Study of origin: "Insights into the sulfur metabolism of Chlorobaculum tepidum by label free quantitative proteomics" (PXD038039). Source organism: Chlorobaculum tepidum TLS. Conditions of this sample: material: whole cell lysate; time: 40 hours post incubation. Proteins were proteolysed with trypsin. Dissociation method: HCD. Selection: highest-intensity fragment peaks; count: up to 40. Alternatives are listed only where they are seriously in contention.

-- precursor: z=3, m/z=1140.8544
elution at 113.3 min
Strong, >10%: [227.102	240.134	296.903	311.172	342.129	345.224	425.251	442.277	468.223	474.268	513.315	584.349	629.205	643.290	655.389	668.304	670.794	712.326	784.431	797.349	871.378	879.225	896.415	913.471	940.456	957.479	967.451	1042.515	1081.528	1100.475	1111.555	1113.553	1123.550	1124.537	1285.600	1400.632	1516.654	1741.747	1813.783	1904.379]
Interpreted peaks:
227.102: int EP
240.134: int PAA
311.172: int PAAA
342.129: int PED
345.224: y3
425.251: y4-NH3
442.277: y4
513.315: y5
584.349: y6
629.205: int PEDDGD
643.290: b6
655.389: y7
784.431: y8
871.378: y17^2
913.471: y9
1042.515: y10
1100.475: b10
1113.553: y11
1285.600: y13
1400.632: y14
1741.747: y17
Top hit: VLDDAEAQEEPAAAVVAPEDDGDAEEEAAAPVAR (fairly confident, 90%)
Modified residues: none
Precursor mass error: -2.2 ppm
Share of listed intensity explained: 57%
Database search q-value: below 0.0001
From protein: Type III restriction enzyme, res subunit (CT1730, Q8KBQ4)
Organism: Chlorobaculum tepidum
Residues the ladder does not order: V1-E6, A7-E10, P11-A17, P18-D20, G22-D23, V32-R34